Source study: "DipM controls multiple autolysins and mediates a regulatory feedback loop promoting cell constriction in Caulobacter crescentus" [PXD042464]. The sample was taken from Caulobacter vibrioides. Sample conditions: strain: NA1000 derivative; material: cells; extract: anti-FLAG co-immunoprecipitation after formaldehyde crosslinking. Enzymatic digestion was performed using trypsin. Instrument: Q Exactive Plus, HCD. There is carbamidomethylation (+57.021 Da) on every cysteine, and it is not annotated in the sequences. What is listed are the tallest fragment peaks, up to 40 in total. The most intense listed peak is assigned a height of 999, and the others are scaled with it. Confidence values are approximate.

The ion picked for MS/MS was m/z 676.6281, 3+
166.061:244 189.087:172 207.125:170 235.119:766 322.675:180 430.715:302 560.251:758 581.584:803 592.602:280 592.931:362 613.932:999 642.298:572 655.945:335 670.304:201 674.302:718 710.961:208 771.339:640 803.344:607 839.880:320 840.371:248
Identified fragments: 322.68 is y5++ | 430.72 is y7++ +TD | 674.30 is y11++ | 803.34 is y13++ +EE | 581.58 is y14+++ +H | 613.93 is y15+++ +P | 189.09 is b2 +TS | 642.30 is y11-CH4SO++
Likeliest peptide: TSPHEEPQM[+15.9949]DTDSERPR
Reliability: 90%
Mods: oxidation on M9 | Monoisotopic mass: 2026.8650 Da | Mass error: -1.3 ppm | Cleavages seen: 6 of 16 | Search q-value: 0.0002 | Neutral mass: 2026.862 Da